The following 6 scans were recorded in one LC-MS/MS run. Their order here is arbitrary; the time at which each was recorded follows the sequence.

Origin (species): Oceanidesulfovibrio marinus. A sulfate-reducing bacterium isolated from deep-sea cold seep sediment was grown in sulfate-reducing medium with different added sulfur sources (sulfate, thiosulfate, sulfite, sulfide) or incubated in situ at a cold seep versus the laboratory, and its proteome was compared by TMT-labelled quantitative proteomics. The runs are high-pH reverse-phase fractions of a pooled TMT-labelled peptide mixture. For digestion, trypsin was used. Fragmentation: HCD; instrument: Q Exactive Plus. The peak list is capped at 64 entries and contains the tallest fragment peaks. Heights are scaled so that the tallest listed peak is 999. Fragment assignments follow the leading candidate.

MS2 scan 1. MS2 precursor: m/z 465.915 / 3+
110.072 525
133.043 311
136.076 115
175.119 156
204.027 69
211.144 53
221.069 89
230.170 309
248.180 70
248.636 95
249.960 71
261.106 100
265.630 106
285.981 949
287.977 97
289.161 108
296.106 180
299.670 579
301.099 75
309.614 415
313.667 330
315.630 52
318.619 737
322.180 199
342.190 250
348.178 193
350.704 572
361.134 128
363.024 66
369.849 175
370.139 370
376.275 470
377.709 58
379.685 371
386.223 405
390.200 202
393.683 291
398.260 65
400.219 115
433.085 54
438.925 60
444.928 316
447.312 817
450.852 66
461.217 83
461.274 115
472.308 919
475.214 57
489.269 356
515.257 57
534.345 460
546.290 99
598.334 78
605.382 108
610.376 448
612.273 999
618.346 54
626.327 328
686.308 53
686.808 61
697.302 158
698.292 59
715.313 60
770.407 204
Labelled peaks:
y1 +K[TMT6plex]: 376.275
y2 +A: 447.312
y3 +Y: 610.376
y4 +C[Carbamidomethyl]: 770.407
b1 +[TMT6plex]-C[Carbamidomethyl]: 390.200
b2 +V: 489.269
b3 +H: 626.327
b3++: 313.667
b4++ +C[Carbamidomethyl]: 393.683
b5++ +Y: 475.214
a2: 461.274
a3: 598.334
imm H: 110.072
imm C(cam): 133.043
imm Y: 136.076
tag ion: 230.170
Proposed peptide: [TMT6plex]-C[Carbamidomethyl]VHC[Carbamidomethyl]YAK[TMT6plex], 99%
RT: 13.4 min

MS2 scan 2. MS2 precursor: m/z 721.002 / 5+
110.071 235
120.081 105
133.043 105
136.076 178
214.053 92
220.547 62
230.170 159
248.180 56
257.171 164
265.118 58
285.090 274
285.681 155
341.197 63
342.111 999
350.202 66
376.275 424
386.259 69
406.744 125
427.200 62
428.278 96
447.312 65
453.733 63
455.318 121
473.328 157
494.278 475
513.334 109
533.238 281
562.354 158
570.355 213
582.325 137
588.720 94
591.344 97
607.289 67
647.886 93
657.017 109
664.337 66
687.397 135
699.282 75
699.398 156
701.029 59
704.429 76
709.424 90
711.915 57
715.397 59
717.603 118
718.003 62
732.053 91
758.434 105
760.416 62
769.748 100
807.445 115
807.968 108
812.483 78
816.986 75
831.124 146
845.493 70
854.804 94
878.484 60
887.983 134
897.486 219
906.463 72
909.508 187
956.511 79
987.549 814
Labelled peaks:
y1 +K[TMT6plex]: 376.275
y2 +H: 513.334
y2++: 257.171
y3 +G: 570.355
y3++: 285.681
y4 +E: 699.398
y4++: 350.202
y5 +L: 812.483
y5++: 406.744
y10++: 591.344
y11++ +L: 647.886
y12++ +I: 704.429
y14++ +PQ: 816.986
y15++ +G: 845.493
b3 +[TMT6plex]-DFD: 607.289
b7++: 582.325
b9++ +PI: 687.397
b11++ +AA: 758.434
b12++ +V: 807.968
b13++ +C[Carbamidomethyl]: 887.983
b14++ +H: 956.511
b15+++ +G: 657.017
b17+++ +PQ: 732.053
b18+++ +I: 769.748
b19+++ +L: 807.445
b20+++ +A: 831.124
b21+++ +A: 854.804
b22+++ +A: 878.484
b23+++ +G: 897.486
y4-H2O++: 341.197
precursor-NH3^5: 717.603
internal K[TMT6plex]P: 455.318
imm H: 110.071
imm F: 120.081
imm C(cam): 133.043
tag ion: 230.170
Proposed peptide: [TMT6plex]-DFDAAGK[TMT6plex]PIAAVC[Carbamidomethyl]HGPQILAAAGVLEGHK[TMT6plex], 99%
RT: 47.2 min

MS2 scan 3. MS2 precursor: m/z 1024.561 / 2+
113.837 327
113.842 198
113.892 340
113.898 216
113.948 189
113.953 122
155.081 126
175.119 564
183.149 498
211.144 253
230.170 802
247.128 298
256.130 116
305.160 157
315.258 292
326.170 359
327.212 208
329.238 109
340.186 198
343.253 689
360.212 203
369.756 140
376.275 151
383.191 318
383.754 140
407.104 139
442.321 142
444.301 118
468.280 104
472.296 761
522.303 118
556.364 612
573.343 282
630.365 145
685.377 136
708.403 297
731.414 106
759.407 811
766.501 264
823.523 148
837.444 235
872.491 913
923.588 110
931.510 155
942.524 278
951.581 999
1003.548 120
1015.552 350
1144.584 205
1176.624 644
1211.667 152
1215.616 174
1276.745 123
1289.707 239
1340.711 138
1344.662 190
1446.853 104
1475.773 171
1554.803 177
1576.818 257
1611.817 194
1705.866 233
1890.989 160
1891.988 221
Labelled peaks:
y1 +R: 175.119
y4 +SLF: 522.303
y6 +SV: 708.403
y7 +E: 837.444
y10 +PLE: 1176.624
y11 +L: 1289.707
y13 +GE: 1475.773
y14 +T: 1576.818
y15 +E: 1705.866
b1 +[TMT6plex]-L: 343.253
b2 +E: 472.296
b3 +T: 573.343
b4 +G: 630.365
b5 +E: 759.407
b6 +L: 872.491
b9 +PLE: 1211.667
b10 +E: 1340.711
y2-NH3: 305.160
a1: 315.258
a2: 444.301
a5: 731.414
precursor-H2O++: 1015.552
internal LP-CO: 183.149
internal LP: 211.144
internal ELP: 340.186
tag ion: 230.170
Proposed peptide: [TMT6plex]-LETGELPLEESVSLFR, 99%
RT: 56.2 min

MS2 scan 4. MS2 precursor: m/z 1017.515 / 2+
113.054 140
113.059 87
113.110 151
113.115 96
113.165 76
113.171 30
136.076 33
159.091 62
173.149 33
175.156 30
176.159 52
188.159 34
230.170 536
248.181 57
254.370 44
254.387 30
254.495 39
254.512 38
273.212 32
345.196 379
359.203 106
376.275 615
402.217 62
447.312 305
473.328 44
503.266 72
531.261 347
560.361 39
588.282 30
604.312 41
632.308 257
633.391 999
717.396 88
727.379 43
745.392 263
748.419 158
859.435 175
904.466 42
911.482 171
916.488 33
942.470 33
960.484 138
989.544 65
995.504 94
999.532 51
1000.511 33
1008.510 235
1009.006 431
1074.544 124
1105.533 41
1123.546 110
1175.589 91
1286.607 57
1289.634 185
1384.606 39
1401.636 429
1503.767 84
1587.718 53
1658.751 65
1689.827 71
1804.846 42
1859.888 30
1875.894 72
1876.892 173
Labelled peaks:
y1 +K[TMT6plex]: 376.275
y2 +A: 447.312
y3 +W: 633.391
y4 +D: 748.419
y5 +Y: 911.482
y6 +Y: 1074.544
y7 +T: 1175.589
y8 +N: 1289.634
y10 +TI: 1503.767
y12 +GE: 1689.827
b1 +[TMT6plex]-D: 345.196
b2 +G: 402.217
b3 +E: 531.261
b4 +T: 632.308
b5 +I: 745.392
b6 +N: 859.435
b7 +T: 960.484
b8 +Y: 1123.546
b9 +Y: 1286.607
b10 +D: 1401.636
b11 +W: 1587.718
b12 +A: 1658.751
b5-H2O: 727.379
b7-H2O: 942.470
b8-H2O: 1105.533
b10-NH3: 1384.606
a3: 503.266
a4: 604.312
a5: 717.396
precursor-H2O++: 1008.510
precursor-NH3++: 1009.006
imm Y: 136.076
imm W: 159.091
tag ion: 230.170
Proposed peptide: [TMT6plex]-DGETINTYYDWAK[TMT6plex], 99%
RT: 40.3 min

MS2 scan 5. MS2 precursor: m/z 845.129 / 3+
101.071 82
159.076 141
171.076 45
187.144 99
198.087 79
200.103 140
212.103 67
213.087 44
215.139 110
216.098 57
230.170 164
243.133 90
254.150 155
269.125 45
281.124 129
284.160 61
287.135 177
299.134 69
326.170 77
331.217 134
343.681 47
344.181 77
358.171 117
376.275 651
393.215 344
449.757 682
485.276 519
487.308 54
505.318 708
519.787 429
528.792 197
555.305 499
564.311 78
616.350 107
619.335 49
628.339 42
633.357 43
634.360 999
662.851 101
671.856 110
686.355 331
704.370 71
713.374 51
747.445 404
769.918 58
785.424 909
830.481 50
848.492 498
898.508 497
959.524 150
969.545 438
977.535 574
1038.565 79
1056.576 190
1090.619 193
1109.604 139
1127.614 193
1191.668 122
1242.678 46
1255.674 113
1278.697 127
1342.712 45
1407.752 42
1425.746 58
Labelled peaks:
y1 +K[TMT6plex]: 376.275
y2 +E: 505.318
y3 +E: 634.360
y4 +L: 747.445
y5 +T: 848.492
y6 +E: 977.535
y7 +I: 1090.619
y8 +T: 1191.668
y9 +S: 1278.697
b1 +[TMT6plex]-T: 331.217
b4 +PEE: 686.355
b5 +V: 785.424
b6 +I: 898.508
b7 +A: 969.545
b8 +S: 1056.576
b9 +A: 1127.614
b10 +Q: 1255.674
b11 +S: 1342.712
y2-H2O: 487.308
y3-H2O: 616.350
y5-H2O: 830.481
y6-H2O: 959.524
b8-H2O: 1038.565
b9-H2O: 1109.604
b12-H2O: 1425.746
internal AS: 159.076
internal TI-CO: 187.144
internal QS-H2O: 198.087
internal AQ: 200.103
internal TI: 215.139
internal QS: 216.098
internal IE: 243.133
internal SAQ-H2O: 269.125
internal SAQ: 287.135
internal TIE-H2O: 326.170
internal TIE: 344.181
internal ASAQ: 358.171
imm Q: 101.071
tag ion: 230.170
Proposed peptide: [TMT6plex]-TPEEVIASAQSTIETLEEK[TMT6plex], 99%
RT: 57.0 min

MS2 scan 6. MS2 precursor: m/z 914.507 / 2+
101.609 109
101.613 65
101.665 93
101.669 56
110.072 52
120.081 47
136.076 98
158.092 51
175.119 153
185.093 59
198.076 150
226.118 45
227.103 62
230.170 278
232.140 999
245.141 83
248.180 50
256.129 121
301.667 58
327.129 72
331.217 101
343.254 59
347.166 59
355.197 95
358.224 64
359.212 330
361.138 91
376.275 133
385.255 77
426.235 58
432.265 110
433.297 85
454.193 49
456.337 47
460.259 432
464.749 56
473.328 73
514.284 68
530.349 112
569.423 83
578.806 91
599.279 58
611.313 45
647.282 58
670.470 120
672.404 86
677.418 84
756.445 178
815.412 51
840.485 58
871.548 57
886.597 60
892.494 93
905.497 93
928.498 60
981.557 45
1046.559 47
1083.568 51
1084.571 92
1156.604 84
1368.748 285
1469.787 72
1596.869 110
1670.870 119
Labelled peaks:
y1 +R: 175.119
y2 +G: 232.140
y3 +D: 347.166
y6 +LVI: 672.404
y14: 1469.787
b1 +[TMT6plex]-E: 359.212
b2 +T: 460.259
b6: 815.412
b7 +I: 928.498
b9 +VE: 1156.604
b11 +LV: 1368.748
b13 +ID: 1596.869
y1-NH3: 158.092
a1: 331.217
a2: 432.265
precursor-H2O++: 905.497
internal TPG: 256.129
tag ion: 230.170
Proposed peptide: [TMT6plex]-ETPGSNIVELVIDGR, 99%
RT: 53.1 min